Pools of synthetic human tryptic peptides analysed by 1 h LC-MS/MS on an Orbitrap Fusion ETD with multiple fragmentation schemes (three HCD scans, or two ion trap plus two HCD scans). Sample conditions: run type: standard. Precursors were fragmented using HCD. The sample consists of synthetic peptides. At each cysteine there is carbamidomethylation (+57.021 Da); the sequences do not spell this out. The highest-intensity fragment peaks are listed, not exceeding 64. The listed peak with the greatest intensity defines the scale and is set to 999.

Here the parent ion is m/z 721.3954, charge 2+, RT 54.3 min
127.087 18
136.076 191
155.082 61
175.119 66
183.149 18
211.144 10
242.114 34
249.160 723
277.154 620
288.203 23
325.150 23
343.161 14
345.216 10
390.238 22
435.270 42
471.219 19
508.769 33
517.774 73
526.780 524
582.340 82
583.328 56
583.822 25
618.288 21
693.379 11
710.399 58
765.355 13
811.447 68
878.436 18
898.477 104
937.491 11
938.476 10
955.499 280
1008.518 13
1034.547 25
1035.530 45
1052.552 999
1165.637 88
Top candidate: YLLPGSTQFFLR
How sure: firm
Modifications: none
Calculated monoisotopic mass: 1440.7765 Da
Error: -0.2 ppm
Intensity explained: 96%
Measured neutral mass: 1440.776 Da
Residues the ladder does not order: Y1-L2
Fragment ions:
175.119,y1
288.203,y2
435.270,y3
582.340,y4
710.399,y5
811.447,y6
898.477,y7
955.499,y8
1052.552,y9
526.780,y9^2
1165.637,y10
277.154,b2
390.238,b3
693.379,y5-17
937.491,y8-18
938.476,y8-17
1034.547,y9-18
1035.530,y9-17
517.774,y9-18^2
249.160,a2
127.087,internal PG-28
155.082,internal PG
183.149,internal LP-28
211.144,internal LP
242.114,internal PGS
343.161,internal PGST
471.219,internal PGSTQ
618.288,internal PGSTQF
136.076,imm Y